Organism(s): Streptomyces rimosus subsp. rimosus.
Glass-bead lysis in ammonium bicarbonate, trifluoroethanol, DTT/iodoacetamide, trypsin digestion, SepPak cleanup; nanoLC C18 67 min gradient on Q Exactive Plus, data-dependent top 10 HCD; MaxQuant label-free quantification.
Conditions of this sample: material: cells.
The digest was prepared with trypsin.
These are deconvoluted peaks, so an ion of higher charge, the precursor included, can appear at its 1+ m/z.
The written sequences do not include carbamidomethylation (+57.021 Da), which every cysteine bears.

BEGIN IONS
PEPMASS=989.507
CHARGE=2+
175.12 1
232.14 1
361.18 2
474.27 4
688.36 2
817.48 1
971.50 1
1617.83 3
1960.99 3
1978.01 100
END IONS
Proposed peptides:
1. [Acetyl]-SAATVAAPGKPQRPGADEGR: uncertain, 60%
Neutral mass: 1976.999 Da
Labelled peaks:
| m/z | ion |
|---|---|
| 175.12 | y1 |
| 232.14 | y2 |
| 361.18 | y3 |
| 1617.83 | b17 |
| 1978.01 | prec |